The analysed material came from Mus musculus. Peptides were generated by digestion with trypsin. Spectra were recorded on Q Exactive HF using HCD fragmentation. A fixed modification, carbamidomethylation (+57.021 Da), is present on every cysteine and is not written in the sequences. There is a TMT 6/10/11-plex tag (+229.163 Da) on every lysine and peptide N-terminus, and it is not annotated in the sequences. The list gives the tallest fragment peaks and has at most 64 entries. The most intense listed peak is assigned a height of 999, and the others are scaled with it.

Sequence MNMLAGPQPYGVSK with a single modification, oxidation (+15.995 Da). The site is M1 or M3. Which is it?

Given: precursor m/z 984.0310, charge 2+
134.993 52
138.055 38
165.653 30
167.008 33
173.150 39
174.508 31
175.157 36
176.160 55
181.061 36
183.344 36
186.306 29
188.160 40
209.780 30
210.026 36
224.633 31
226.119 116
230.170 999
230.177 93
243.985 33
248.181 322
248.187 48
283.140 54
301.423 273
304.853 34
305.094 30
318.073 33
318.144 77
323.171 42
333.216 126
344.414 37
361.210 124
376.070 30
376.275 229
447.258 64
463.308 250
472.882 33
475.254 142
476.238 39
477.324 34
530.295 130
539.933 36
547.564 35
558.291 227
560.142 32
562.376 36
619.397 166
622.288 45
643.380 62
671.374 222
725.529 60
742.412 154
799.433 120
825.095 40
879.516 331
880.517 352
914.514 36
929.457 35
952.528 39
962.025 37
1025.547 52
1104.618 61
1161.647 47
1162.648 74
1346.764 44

Result: site M3, MNM(+15.99)LAGPQPYGVSK. Ion(s) b1 at 361.210 and b2 at 475.254: match for M3, no match for M1.

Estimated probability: 99%
Assigned peaks: y1 = 376.28; y2 = 463.31; y3 = 562.38; y4 = 619.40; y6 = 879.52; y8 = 1104.62; y9 = 1161.65; b1 = 361.21; b2 = 475.25; b3 = 622.29; b3-CH4SO = 558.29; b4-CH4SO = 671.37; b5-CH4SO = 742.41; b6-CH4SO = 799.43; a1 = 333.22; a2 = 447.26; int(AGP) = 226.12; int(GPQ) = 283.14; int(PYG) = 318.14; int(PQP) = 323.17; intact tag = 230.17; y6 13C = 880.52